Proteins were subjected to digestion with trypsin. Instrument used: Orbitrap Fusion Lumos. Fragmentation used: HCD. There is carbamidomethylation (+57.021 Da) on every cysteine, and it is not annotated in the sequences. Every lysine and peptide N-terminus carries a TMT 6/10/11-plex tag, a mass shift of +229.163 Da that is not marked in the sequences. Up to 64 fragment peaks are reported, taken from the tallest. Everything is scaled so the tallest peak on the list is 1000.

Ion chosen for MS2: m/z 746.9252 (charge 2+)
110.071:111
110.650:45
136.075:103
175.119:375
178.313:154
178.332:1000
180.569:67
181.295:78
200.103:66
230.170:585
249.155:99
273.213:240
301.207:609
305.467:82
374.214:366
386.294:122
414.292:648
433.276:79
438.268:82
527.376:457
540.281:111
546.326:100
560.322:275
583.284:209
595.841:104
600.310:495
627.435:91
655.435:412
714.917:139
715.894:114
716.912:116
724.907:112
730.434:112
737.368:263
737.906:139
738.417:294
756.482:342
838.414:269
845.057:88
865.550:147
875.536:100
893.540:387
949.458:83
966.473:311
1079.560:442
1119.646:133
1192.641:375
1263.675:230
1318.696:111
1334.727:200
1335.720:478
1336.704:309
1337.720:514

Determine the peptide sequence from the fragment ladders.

In neutral form, the 2+ precursor at m/z 746.9252 has a mass of 1491.836 Da.

Reading from the C-terminal end, the y series starts at water plus a proton (19.018):
y1 175.119: +156.101 = R
y3 374.214: +199.095 = a gap consistent with A + Q
y5 600.310: +226.096 = a gap consistent with E + P
y6 737.368: +137.058 = H
y7 838.414: +101.046 = T
y8 966.473: +128.059 = Q
y9 1079.560: +113.087 = L/I
y10 1192.641: +113.081 = L/I
Taking the last y ion from MH+ leaves 300.20 = A with the terminal +229.16

We read the b series from the N-terminus, starting from a proton (1.007):
b1 301.207: +300.200 = A with the terminal +229.16
b2 414.292: +113.085 = L/I
b3 527.376: +113.084 = L/I
b4 655.435: +128.059 = Q
b5 756.482: +101.047 = T
b6 893.540: +137.058 = H

Sequence with mass gaps: ALLQTH{226.096}{199.095}R. Leu and Ile weigh the same, so both are written L.

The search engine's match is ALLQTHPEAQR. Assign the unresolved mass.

PE weighs 226.095, for the gap of 226.096.
AQ weighs 199.096, for the gap of 199.095.
Total: 1491.836 Da calculated, 1491.836 Da from the precursor.

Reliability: 99%
Peak identities: immonium H = 110.071; y1 = 175.119; int(AQ) = 200.103; tag ion = 230.170; a1 = 273.213; b1 = 301.207; y3 = 374.214; a2 = 386.294; b2 = 414.292; b6-18^2+ = 438.268; b3 = 527.376; y9^2+ = 540.281; b8^2+ = 560.322; y5-17 = 583.284; b9^2+ = 595.841; y5 = 600.310; a4 = 627.435; b4 = 655.435; y6 = 737.368; p-17^2+ = 738.417; b5 = 756.482; y7 = 838.414; a6 = 865.550; b6-18 = 875.536; b6 = 893.540; y8 = 966.473; y9 = 1079.560; y10 = 1192.641